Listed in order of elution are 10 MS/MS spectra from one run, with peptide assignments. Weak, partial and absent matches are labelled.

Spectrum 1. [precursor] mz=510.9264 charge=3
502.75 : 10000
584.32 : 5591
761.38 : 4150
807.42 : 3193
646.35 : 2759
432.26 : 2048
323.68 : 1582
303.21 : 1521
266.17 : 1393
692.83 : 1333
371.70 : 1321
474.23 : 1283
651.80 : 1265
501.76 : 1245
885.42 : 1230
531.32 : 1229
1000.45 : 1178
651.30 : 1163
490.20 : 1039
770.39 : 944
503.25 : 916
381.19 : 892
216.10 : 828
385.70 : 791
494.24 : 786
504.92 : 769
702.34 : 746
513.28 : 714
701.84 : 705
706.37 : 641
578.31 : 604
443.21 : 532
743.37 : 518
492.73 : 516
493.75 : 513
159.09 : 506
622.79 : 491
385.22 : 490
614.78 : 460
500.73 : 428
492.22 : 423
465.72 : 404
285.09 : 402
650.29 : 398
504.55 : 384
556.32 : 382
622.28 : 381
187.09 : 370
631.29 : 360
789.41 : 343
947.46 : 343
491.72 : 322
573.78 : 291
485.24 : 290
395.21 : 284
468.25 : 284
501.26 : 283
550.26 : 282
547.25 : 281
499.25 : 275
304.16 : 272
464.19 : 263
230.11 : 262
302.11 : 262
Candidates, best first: {"IRDQAWDDVERK": "99%"}
Ions assigned: 159.09 immonium W, 266.17 y4(2+), 302.11 int WD, 303.21 y2, 323.68 y5(2+), 381.19 y6(2+), 385.22 b3, 385.70 b6(2+), 432.26 y3, 443.21 b7(2+), 465.72 y7-NH3(2+), 474.23 y7(2+), 491.72 b8-H2O(2+), 500.73 b8(2+), 504.92 precursor-H2O(3+), 513.28 b4, 531.32 y4, 550.26 b9(2+), 556.32 a5, 573.78 y9(2+), 584.32 b5, 614.78 b10(2+), 622.28 y10-H2O(2+), 622.79 y10-NH3(2+), 631.29 y10(2+), 646.35 y5, 692.83 b11(2+), 743.37 y6-H2O, 761.38 y6, 770.39 b6, 885.42 b7, 947.46 y7, 1000.45 b8

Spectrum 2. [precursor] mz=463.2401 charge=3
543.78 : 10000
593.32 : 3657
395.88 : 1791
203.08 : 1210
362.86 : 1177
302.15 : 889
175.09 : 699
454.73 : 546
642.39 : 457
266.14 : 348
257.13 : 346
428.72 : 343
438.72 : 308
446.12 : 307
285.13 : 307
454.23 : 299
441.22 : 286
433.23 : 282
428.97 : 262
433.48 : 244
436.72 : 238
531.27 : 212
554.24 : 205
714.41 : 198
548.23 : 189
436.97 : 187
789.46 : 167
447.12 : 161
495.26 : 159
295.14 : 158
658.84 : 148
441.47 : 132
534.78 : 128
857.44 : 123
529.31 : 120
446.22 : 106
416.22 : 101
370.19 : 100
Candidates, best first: {"AMVPLHAHPAGMR": "99%"}
Ions assigned: 175.09 a2, 203.08 b2, 266.14 y5(2+), 302.15 b3, 362.86 y10(3+), 370.19 y7(2+), 395.88 y11(3+), 438.72 y8(2+), 495.26 y9(2+), 531.27 y5, 543.78 y10(2+), 593.32 y11(2+), 658.84 y12(2+), 857.44 b8

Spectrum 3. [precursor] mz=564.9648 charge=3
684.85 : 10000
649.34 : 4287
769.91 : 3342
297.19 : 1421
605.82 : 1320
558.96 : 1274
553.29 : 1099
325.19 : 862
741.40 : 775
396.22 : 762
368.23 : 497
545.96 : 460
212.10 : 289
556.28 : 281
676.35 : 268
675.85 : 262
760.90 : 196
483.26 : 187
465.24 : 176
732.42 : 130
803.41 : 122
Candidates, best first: {"GPGLASGQLYSYPARR": "90%"}
Ions assigned: 212.10 b3, 297.19 a4, 325.19 b4, 368.23 a5, 396.22 b5, 465.24 b6-H2O, 483.26 b6, 545.96 y15(3+), 558.96 precursor-H2O(3+), 605.82 y10(2+), 649.34 y11(2+), 675.85 y12-H2O(2+), 676.35 y12-H2O(2+) M+1, 684.85 y12(2+), 741.40 y13(2+), 760.90 y14-H2O(2+), 769.91 y14(2+)

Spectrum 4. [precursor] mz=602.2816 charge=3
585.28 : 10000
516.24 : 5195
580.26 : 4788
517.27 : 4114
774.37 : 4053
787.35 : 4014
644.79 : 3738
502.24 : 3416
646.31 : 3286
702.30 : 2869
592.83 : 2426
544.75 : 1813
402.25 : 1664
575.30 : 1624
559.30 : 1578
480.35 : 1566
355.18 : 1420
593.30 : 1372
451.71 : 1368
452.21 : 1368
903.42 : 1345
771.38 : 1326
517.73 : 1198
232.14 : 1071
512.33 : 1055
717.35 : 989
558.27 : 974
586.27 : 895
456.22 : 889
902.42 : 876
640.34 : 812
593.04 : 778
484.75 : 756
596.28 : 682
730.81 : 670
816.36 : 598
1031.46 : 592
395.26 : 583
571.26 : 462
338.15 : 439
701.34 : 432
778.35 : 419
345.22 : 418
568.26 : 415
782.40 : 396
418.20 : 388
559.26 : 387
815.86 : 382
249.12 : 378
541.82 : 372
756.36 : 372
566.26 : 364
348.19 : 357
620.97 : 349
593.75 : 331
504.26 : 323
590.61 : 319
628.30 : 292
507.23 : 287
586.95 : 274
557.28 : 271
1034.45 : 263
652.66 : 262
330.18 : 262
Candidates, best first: {"TGRPEVMMEGAEDGLGR": "99%"}
Ions assigned: 232.14 y2, 345.22 y3, 402.25 y4, 451.71 b8(2+), 452.21 y9(2+), 507.23 b9-H2O(2+), 516.24 b9(2+), 517.27 y5, 517.73 y10(2+), 544.75 b10(2+), 571.26 b11-H2O(2+), 580.26 b11(2+), 596.28 precursor-H2O(3+), 628.30 y6-H2O, 640.34 b6, 644.79 b12(2+), 646.31 y6, 702.30 b13(2+), 717.35 y7, 730.81 b14(2+), 756.36 y8-H2O, 771.38 b7, 774.37 y8, 778.35 b15-H2O(2+), 787.35 b15(2+), 815.86 b16(2+), 816.36 b16(2+) M+1, 902.42 b8, 903.42 y9, 1031.46 b9, 1034.45 y10

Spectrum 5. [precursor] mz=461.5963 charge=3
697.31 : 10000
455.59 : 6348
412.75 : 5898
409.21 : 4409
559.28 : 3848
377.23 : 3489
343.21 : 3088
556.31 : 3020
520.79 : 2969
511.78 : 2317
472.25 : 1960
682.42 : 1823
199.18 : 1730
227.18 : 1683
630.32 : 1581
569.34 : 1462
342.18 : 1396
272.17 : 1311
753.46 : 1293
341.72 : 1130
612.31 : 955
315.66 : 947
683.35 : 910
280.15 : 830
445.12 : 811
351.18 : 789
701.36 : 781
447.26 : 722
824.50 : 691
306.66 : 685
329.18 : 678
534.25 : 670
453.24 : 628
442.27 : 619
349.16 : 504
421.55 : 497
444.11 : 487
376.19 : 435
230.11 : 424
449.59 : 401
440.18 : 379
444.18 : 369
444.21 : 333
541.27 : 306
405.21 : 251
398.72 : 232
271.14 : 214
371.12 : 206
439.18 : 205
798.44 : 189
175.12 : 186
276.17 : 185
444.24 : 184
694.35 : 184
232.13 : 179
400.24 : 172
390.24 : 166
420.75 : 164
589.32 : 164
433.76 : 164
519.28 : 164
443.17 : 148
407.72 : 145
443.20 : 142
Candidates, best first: {"RGLELLAASEAPR": "99%"}
Ions assigned: 175.12 y1, 199.18 int LL-CO, 227.18 int LL, 230.11 int AAS, 271.14 y5-H2O(2+), 272.17 y2, 276.17 b5-H2O(2+), 280.15 y5(2+), 306.66 y6-H2O(2+), 315.66 y6(2+), 341.72 b6(2+), 342.18 y7-H2O(2+), 343.21 y3, 351.18 y7(2+), 377.23 b7(2+), 398.72 y8-H2O(2+), 407.72 y8(2+), 412.75 b8(2+), 447.26 b9-H2O(2+), 455.59 precursor-H2O(3+), 472.25 y4, 511.78 b10-H2O(2+), 520.79 b10(2+), 541.27 y5-H2O, 556.31 b11(2+), 559.28 y5, 569.34 b5, 612.31 y6-H2O, 630.32 y6, 682.42 b6, 683.35 y7-H2O, 701.36 y7, 753.46 b7, 824.50 b8

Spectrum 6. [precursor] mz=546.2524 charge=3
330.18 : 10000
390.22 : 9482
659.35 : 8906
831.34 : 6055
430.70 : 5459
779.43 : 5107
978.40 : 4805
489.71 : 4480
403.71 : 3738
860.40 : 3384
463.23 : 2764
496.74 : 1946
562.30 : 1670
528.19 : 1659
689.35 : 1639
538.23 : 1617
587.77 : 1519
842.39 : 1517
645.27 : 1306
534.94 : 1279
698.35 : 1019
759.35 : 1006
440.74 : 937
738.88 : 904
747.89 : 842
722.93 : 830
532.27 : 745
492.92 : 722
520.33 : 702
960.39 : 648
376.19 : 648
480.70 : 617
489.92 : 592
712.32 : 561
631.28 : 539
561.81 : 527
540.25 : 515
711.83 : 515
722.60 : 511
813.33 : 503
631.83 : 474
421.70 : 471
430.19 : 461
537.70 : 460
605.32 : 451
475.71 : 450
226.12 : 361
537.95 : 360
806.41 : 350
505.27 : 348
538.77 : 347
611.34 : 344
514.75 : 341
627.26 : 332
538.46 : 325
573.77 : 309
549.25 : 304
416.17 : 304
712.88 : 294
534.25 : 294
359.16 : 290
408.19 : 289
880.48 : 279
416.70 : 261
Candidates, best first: {"VDDDSLGEFPVSNSR": "99%"}
Ions assigned: 330.18 y6(2+), 376.19 y3, 403.71 y7(2+), 463.23 y4, 496.74 y9(2+), 540.25 precursor-H2O(3+), 562.30 y5, 627.26 b6-H2O, 645.27 b6, 659.35 y6, 711.83 y13(2+), 806.41 y7, 813.33 b8-H2O, 831.34 b8, 960.39 b9-H2O, 978.40 b9

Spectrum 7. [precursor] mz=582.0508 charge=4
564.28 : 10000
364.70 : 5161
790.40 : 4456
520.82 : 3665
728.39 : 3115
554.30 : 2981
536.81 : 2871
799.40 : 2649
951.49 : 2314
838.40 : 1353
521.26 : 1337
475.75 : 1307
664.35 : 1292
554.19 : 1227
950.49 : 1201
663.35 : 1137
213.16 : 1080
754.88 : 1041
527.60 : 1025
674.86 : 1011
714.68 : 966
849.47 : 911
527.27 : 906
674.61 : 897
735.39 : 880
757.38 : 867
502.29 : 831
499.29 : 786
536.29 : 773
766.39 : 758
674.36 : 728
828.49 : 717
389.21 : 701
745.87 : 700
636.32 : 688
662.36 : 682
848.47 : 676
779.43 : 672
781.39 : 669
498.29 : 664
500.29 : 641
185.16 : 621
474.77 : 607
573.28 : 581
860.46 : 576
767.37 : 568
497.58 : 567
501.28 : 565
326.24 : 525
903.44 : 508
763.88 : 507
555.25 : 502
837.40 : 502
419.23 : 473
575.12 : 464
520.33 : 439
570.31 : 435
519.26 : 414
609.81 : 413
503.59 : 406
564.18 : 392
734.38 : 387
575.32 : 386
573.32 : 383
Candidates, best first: {"EVERFDVATHLQTAPELVDR": "55%", "none of these": "45%"}
Ions assigned: 364.70 y6(2+), 389.21 y3, 502.29 y4, 728.39 y6, 754.88 b13-H2O(2+), 763.88 b13(2+), 790.40 b14-H2O(2+), 799.40 b14(2+), 903.44 b16-H2O(2+)

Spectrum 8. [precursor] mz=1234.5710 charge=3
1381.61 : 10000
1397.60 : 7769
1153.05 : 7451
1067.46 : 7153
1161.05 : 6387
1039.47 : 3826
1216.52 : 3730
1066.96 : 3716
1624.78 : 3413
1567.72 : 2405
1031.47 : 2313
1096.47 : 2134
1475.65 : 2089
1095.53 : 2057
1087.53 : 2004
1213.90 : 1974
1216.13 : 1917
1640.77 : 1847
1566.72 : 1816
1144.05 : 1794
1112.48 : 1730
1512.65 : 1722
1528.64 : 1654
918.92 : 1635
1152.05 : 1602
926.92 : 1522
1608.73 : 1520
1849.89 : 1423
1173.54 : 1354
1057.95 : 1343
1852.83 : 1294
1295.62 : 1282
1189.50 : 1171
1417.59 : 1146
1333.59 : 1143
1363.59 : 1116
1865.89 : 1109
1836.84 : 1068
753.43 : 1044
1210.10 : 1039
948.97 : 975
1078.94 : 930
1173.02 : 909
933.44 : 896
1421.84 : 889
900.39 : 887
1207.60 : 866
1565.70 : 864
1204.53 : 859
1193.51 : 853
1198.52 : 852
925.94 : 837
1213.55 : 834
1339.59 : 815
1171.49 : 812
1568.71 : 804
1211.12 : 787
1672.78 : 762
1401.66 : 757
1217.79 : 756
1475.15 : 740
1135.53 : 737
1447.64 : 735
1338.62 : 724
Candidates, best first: {"VRTEPGIGPEGNMGTGAPQPNLMPSTPDSGM[+15.9949]YSPSR": "55%", "VRTEPGIGPEGNMGTGAPQPNLM[+15.9949]PSTPDSGMYSPSR": "25%", "VRTEPGIGPEGNM[+15.9949]GTGAPQPNLMPSTPDSGMYSPSR": "5%"}
These differ only in where the modification sits.
Ions assigned (first sequence): 753.43 b7, 900.39 y8, 926.92 y17(2+), 1039.47 y19(2+), 1087.53 b22(2+), 1112.48 y10, 1144.05 b23-H2O(2+), 1153.05 b23(2+), 1173.54 y23-H2O(2+), 1207.60 b12, 1295.62 b26(2+), 1333.59 y26(2+), 1397.60 y13, 1401.66 b28(2+), 1475.15 y29(2+), 1475.65 y29(2+) M+1, 1528.64 y14, 1608.73 y32(2+), 1624.78 b17, 1849.89 b19, 1852.83 y17

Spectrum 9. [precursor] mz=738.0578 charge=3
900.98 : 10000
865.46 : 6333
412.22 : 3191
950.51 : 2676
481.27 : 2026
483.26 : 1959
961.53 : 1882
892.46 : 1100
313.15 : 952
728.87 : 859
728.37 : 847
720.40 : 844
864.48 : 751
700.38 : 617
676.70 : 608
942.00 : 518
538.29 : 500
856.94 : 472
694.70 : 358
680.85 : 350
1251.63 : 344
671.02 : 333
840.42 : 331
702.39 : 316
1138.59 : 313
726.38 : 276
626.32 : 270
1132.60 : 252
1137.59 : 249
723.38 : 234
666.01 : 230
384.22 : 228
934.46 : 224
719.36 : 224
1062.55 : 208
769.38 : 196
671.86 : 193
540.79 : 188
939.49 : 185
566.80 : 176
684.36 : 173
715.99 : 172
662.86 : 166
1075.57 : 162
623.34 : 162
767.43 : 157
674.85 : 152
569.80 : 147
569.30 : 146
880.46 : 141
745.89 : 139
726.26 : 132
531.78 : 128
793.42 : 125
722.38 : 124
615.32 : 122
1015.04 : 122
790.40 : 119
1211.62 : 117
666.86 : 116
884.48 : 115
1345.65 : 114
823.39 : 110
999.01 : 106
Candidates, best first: {"[+42.0106]-AAQVAPAAASSLGNPPPPPSELK": "99%"}
Ions assigned: 313.15 b3, 384.22 a4, 412.22 b4, 481.27 y9(2+), 483.26 b5, 538.29 y10(2+), 566.80 y11(2+), 623.34 y12(2+), 666.86 y13(2+), 676.70 y21(3+), 700.38 y22(3+), 722.38 b8, 745.89 y15(2+), 767.43 y7, 793.42 b9, 856.94 y18-NH3(2+), 864.48 y8, 865.46 y18(2+), 880.46 b10, 892.46 y19-NH3(2+), 900.98 y19(2+), 942.00 y20-NH3(2+), 950.51 y20(2+), 961.53 y9, 1062.55 b12-H2O, 1075.57 y10, 1132.60 y11, 1137.59 b13, 1138.59 b13 M+1, 1251.63 b14

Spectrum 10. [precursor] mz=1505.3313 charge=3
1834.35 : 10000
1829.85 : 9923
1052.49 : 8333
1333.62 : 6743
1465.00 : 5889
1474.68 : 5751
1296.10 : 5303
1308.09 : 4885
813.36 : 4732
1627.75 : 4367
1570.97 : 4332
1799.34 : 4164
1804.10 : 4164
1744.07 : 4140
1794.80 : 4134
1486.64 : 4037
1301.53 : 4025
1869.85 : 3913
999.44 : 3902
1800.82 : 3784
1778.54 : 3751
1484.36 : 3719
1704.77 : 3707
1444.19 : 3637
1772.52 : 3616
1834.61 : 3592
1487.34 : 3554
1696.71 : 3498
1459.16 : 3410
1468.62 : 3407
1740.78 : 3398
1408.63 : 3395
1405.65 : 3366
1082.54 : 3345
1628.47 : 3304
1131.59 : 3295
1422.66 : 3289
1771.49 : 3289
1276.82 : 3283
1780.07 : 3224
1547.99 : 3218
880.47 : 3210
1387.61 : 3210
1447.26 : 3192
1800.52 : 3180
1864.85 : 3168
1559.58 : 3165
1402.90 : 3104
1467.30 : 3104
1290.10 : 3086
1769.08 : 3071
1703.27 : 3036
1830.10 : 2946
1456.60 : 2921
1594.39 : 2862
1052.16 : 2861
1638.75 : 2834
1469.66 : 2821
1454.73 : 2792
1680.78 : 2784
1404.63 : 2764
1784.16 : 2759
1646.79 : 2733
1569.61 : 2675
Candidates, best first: unknown

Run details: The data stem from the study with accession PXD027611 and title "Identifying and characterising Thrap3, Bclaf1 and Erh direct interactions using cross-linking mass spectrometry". The sample material stems from Mus musculus. Digest: trypsin. Instrument used: Orbitrap Fusion Lumos. Fragmentation used: CID.